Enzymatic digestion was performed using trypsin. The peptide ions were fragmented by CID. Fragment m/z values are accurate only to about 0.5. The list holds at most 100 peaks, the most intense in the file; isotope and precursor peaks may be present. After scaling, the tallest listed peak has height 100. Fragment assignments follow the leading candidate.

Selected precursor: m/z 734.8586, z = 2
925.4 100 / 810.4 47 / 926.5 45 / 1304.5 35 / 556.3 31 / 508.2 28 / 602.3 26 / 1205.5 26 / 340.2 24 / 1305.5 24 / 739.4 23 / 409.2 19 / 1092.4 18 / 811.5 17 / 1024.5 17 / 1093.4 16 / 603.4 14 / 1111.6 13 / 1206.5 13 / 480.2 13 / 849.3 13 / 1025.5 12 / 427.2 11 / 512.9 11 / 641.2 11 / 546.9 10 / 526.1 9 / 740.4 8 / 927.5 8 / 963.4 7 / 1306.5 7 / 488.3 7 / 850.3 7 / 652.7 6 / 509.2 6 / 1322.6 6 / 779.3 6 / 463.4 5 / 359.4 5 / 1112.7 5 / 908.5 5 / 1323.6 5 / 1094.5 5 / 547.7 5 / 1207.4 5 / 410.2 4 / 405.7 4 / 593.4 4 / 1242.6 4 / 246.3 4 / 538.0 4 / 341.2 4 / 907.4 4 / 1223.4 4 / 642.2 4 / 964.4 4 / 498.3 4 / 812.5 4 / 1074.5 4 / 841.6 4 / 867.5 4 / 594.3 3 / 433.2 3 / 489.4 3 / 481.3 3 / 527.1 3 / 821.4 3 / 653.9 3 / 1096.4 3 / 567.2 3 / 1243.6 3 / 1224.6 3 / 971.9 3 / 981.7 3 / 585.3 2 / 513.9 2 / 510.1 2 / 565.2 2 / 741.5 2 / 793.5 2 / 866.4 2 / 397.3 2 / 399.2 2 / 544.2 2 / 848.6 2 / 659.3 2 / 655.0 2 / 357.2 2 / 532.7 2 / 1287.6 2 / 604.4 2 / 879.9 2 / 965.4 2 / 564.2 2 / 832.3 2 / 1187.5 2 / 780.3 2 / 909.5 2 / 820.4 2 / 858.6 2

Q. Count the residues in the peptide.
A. Number of residues: 13.

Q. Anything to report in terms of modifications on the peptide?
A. Nope.

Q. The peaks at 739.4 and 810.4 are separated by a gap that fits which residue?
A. A difference of 71.0 is observed; it matches alanine (A), residue mass 71.0.

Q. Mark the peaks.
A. 340.2 b3-H2O+ | 359.4 y3+ | 405.7 y7++ | 427.2 b4-H2O+ | 488.3 y4+ | 512.9 y9++ | 544.2 b5+ | 556.3 y10++ | 585.3 y5-NH3+ | 602.3 y5+ | 603.4 y5+ isotope | 641.2 b6-H2O+ | 642.2 b6-H2O+ isotope | 659.3 b6+ | 739.4 y6+ | 740.4 y6+ isotope | 793.5 y7-NH3+ | 810.4 y7+ | 811.5 y7+ isotope | 849.3 b8-H2O+ | 850.3 b8-H2O+ isotope | 867.5 b8+ | 907.4 y8-H2O+ | 908.5 y8-NH3+ | 909.5 y8-NH3+ isotope | 925.4 y8+ | 926.5 y8+ isotope | 963.4 b9-H2O+ | 1024.5 y9+ | 1025.5 y9+ isotope | 1092.4 b10-H2O+ | 1111.6 y10+ | 1112.7 y10+ isotope | 1205.5 b11-H2O+ | 1223.4 b11+ | 1242.6 y11+ | 1243.6 y11+ isotope | 1304.5 b12-H2O+ | 1322.6 b12+ | 1323.6 b12+ isotope

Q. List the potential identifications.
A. EPMSVDAHNELVK
How sure: 99%

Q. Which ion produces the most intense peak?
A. m/z 925.4, ion y8+, the last 8 residues (DAHNELVK), charge 1+.

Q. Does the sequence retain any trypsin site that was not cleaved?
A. The peptide contains none.

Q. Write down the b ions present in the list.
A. b5, b6, b8, b11 and b12.